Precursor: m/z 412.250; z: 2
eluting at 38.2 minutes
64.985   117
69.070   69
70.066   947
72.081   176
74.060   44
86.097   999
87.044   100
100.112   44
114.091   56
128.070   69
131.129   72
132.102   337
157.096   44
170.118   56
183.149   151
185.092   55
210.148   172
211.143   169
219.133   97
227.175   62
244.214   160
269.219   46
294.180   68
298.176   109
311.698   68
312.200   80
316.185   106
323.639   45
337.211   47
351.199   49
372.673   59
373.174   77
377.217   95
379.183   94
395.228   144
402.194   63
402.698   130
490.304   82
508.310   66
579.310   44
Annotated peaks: y_1 +I at 132.102 | y_2 +S at 219.133 | y_3 +P at 316.185 | b_2 +IP at 211.143 | b_5 +PVT at 508.310 | y_1-18 at 114.091 | y_3-18 at 298.176 | b_5-18 at 490.304 | a_2 at 183.149 | int(PS-28) at 157.096 | int(PS) at 185.092 | int(PPV) at 294.180 | int(PPVT) at 395.228 | int(PPVTPS) at 579.310 | immonium P at 70.066 | immonium V at 72.081 | immonium T at 74.060 | immonium L/I at 86.097
Assignment: IPPVTPSI (high)
Formula: C39H66N8O11
Theoretical neutral mass: 822.4851 Da
Explained intensity: 68%
Organism: Homo sapiens
Neutral mass: 822.485 Da

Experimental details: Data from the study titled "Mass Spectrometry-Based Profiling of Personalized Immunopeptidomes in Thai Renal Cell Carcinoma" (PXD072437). Species of origin: Homo sapiens. Experimental condition: material: kidney tumour tissue; clinical group: renal cell carcinoma; extract: HLA class I immunopeptides (W6/32 immunoprecipitation); fraction: 3. There was no protease digestion in this experiment. Spectra from Q Exactive HF.